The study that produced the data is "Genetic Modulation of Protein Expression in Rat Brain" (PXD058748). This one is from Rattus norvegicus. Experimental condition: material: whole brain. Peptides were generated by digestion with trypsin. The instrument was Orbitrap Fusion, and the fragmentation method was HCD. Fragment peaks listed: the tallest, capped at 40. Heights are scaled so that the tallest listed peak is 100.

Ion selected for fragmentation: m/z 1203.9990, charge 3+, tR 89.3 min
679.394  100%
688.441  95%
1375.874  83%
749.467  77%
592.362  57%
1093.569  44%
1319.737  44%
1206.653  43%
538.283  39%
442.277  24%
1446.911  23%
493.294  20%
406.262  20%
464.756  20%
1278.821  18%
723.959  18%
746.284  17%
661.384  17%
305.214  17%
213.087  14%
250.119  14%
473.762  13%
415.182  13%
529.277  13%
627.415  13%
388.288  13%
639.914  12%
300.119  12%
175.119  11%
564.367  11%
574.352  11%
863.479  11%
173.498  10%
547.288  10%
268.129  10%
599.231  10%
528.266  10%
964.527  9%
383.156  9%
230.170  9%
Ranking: {"(+304.21)-TSVSPSTELLPDSTSEEVAPPK(+304.21)PPLPGIR": "confident"}
Chemical formula: C148[13C]14H267N35[15N]4O52 | Theoretical neutral mass: 3608.9798 Da | Precursor error: -1.3 ppm | Matched intensity: 82% | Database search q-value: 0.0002 | Precursor neutral mass: 3608.975 Da
Peak assignments: b4 at 679.394 | y10 2+ at 688.441 | y10 at 1375.874 | y7 at 749.467 | b3 at 592.362 | b8 at 1093.569 | b10 at 1319.737 | b9 at 1206.653 | y4 at 442.277 | y11 at 1446.911 | b2 at 493.294 | b1 at 406.262 | y9 at 1278.821 | y11 2+ at 723.959 | b4-H2O at 661.384 | cleaved tag at 305.214 | int(PD) at 213.087 | int(PSTE) at 415.182 | int(PPK(+304.21)) at 627.415 | y9 2+ at 639.914 | int(PDS) at 300.119 | y1 at 175.119 | a3 at 564.367 | b3-H2O at 574.352 | b6 at 863.479 | int(PSTEL) at 528.266 | b7 at 964.527